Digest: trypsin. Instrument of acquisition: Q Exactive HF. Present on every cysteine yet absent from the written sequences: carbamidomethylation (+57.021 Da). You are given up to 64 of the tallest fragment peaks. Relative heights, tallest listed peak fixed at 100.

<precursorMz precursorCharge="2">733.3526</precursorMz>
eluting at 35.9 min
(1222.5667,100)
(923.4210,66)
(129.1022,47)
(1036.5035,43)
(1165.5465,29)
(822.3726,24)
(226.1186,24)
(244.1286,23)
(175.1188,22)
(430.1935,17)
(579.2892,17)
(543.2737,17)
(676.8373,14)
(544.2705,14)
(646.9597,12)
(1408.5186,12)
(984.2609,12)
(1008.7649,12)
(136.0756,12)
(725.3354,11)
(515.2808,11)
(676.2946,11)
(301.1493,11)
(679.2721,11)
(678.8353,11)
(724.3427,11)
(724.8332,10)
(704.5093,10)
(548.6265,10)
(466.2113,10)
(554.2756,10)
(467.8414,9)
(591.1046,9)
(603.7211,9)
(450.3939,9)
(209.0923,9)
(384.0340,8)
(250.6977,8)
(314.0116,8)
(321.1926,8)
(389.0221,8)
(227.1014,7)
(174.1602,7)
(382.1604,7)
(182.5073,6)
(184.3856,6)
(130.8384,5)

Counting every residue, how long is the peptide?
Residue count: 12.

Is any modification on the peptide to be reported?
Negative.

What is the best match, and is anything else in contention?
1) DKGEITNEQFER (99%)

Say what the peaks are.
175.1188 → y1
226.1186 → b2-H2O
227.1014 → b2-NH3
244.1286 → b2
301.1493 → b3
430.1935 → b4
515.2808 → a5
543.2737 → b5
579.2892 → y4
724.3427 → precursor-H2O++
724.8332 → precursor-NH3++
725.3354 → precursor-NH3++ iso1
822.3726 → y6
923.4210 → y7
1036.5035 → y8
1165.5465 → y9
1222.5667 → y10

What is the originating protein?
ATP-dependent 6-phosphofructokinase subunit beta (PFK2, O94200), residues 309 to 320; it is shared, with other genes numbering 1.

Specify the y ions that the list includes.
y1, y4, y6, y7, y8, y9 and y10.

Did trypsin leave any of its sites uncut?
The chain stayed uncut after K2, which makes 1.

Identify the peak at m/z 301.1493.
It is b3 at m/z 301.1493: the first 3 residues (DKG), charge 1+.